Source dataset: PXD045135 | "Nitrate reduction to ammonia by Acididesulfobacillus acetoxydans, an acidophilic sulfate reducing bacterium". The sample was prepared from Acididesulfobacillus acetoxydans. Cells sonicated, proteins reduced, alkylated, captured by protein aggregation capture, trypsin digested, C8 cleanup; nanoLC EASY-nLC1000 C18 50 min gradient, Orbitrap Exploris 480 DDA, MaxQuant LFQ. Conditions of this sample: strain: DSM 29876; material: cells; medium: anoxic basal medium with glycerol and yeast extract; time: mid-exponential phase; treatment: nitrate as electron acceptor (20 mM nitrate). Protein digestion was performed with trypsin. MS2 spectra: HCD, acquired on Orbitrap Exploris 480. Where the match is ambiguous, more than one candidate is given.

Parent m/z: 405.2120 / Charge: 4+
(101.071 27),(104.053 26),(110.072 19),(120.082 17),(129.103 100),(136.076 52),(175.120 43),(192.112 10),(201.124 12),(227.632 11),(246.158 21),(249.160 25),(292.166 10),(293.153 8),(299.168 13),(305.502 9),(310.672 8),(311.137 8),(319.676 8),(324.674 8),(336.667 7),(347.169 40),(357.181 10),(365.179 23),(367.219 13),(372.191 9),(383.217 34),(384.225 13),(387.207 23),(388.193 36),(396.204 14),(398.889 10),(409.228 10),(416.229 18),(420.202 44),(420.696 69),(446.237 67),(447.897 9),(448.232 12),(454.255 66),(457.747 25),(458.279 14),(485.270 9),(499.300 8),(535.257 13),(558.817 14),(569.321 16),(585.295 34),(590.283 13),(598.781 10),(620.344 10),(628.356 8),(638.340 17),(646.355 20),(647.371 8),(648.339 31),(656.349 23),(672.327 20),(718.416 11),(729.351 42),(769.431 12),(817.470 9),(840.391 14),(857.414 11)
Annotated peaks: 175.120 -> y1+ | 246.158 -> y2+ | 383.217 -> y3+ | 192.112 -> y3++ | 454.255 -> y4+ | 227.632 -> y4++ | 585.295 -> y5+ | 293.153 -> y5++ | 672.327 -> y6+ | 336.667 -> y6++ | 729.351 -> y7+ | 365.179 -> y7++ | 857.414 -> y8+ | 447.897 -> y12+++ | 648.339 -> b5+ | 324.674 -> b5++ | 840.391 -> y8-NH3+ | 420.202 -> y8-H2O++ | 420.696 -> y8-NH3++ | 598.781 -> y11-NH3++ | 249.160 -> a2+ | 620.344 -> a5+ | 292.166 -> internal YK | 357.181 -> internal QDI | 372.191 -> internal KQD | 535.257 -> internal YKQD | 101.071 -> Q immonium | 104.053 -> M immonium | 110.072 -> H immonium | 136.076 -> Y immonium | 448.232 -> y12+++ iso1
Best hit: LYKQDIQGSMAHAR, confident, 99%
Modified residues: none | Calculated mass: 1616.8093 Da | Matched intensity: 54% | Protein: Argininosuccinate lyase (argH, A0A8S0WM05) | Position in protein: 29-42 | Species: Acididesulfobacillus acetoxydans | Observed mass: 1616.819 Da | Residues the ladder does not order: L1-Y2, K3-D5